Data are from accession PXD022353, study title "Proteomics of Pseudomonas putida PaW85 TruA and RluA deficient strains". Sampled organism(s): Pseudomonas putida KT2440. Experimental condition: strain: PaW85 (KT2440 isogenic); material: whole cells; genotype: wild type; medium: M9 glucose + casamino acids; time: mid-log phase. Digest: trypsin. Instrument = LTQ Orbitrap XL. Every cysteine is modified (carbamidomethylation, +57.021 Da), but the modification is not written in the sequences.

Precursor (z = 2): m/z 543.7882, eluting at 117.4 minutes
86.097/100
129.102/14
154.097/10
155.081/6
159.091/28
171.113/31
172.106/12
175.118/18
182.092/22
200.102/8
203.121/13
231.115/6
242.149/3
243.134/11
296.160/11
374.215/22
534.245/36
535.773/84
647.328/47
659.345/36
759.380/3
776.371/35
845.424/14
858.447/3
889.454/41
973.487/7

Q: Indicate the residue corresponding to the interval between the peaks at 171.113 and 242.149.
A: The spacing comes out at 71.036. That corresponds to alanine (A), residue mass 71.037.

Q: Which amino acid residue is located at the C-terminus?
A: R, that is, arginine.

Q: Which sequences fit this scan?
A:
  LGAWDGIAQR (99%)

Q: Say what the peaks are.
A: 175.118 y1; 374.215 y3; 659.345 y6; 845.424 y7; 973.487 y9; 171.113 b2; 242.149 b3; 172.106 int. AQ-CO; 200.102 int. AQ; 86.097 L/I immonium; 159.091 W immonium

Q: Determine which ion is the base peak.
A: m/z 86.097 corresponds to L/I immonium, i.e. the immonium ion of leucine or isoleucine.

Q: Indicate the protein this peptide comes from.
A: Oxidoreductase involved in anerobic synthesis of ubiquinone, FAD/NAD(P)-binding domain (visC, Q88CI4), residues 67 to 76.